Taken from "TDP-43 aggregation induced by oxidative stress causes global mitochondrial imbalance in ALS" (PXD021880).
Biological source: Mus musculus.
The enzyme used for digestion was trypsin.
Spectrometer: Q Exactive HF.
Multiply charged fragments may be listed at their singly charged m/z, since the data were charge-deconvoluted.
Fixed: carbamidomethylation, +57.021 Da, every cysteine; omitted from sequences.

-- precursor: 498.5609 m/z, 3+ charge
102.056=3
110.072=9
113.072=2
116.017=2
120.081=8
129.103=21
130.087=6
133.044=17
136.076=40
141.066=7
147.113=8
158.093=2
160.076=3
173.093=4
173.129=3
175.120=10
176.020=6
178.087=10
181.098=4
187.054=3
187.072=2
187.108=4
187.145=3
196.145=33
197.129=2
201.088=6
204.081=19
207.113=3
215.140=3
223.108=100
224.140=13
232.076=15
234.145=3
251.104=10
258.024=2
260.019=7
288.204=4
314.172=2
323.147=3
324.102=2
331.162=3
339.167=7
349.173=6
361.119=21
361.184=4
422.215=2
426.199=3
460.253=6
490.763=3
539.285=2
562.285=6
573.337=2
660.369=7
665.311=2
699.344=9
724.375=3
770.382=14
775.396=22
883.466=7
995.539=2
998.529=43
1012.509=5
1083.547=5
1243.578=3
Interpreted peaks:
- 147.113: y1
- 234.145: y2
- 349.173: y3
- 562.285: y5
- 699.344: y6
- 770.382: y7
- 883.466: y8
- 1012.509: y9
- 1083.547: y10
- 1243.578: y11
- 251.104: b2
- 129.103: y1-H2O
- 130.087: y1-NH3
- 331.162: y3-H2O
- 223.108: a2
- 173.093: internal AE-CO
- 201.088: internal AE
- 204.081: internal CA-CO
- 232.076: internal CA
- 314.172: internal AEI
- 323.147: internal AHN
- 324.102: internal YC
- 361.119: internal CAE
- 422.215: internal AHNV
- 102.056: immonium E
- 110.072: immonium H
- 133.044: immonium C(cam)
- 136.076: immonium Y
Sequence: SYCAEIAHNVS(+27.99)SK [0.85] / SYCAEIAHNVSS(+27.99)K [0.05]
These differ only in where the modification sits.
Mods: formylation on S11
Elemental formula: C62H96N18O23S
Precursor error: -0.5 ppm
Explained intensity: 59%
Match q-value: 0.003
From protein: Large ribosomal subunit protein eL32 (Rpl32, P62911)
Taxon: Mus musculus
Neutral mass: 1492.661 Da